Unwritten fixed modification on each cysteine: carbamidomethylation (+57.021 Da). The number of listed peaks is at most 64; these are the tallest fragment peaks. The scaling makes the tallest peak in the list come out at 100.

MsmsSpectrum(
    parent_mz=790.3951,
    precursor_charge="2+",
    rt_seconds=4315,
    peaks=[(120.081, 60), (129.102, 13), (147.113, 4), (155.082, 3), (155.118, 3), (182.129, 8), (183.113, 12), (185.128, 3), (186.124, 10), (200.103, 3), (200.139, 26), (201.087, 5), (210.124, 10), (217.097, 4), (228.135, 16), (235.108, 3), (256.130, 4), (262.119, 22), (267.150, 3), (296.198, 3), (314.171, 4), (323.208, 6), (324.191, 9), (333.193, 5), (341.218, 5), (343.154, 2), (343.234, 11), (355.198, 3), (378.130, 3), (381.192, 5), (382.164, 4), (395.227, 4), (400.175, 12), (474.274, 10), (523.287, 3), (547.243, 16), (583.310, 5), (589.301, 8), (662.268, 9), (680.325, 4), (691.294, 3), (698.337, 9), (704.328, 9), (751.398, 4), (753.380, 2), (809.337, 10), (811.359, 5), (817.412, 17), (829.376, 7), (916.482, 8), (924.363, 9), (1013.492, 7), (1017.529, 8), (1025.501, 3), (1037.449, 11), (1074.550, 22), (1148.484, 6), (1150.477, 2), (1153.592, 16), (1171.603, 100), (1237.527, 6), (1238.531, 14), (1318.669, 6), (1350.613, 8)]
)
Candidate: GGFFPGTVLDDMPVK - very high
PTMs: none
Formula: C73H110N16O21S
Theoretical neutral mass: 1578.7752 Da
Mass error: +0.3 ppm
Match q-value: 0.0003
Order taken from the database: G1-F3, P13-V14
Peak identities:
ion	m/z
y(1)	147.11
y(3)	343.23
y(4)	474.27
y(5)	589.30
y(6)	704.33
y(7)	817.41
y(8)	916.48
y(9)	1017.53
y(10)	1074.55
y(11)	1171.60
y(12)	1318.67
b(3)	262.12
y(1)-H2O	129.10
y(11)-H2O	1153.59
internal PG	155.08
internal PGT	256.13
internal PGTV	355.20
internal PGTVLD	583.31
Imm-F	120.08

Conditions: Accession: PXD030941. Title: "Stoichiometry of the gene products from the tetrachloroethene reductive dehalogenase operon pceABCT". Peptides were produced with trypsin as the protease. Measured on Orbitrap Exploris 480.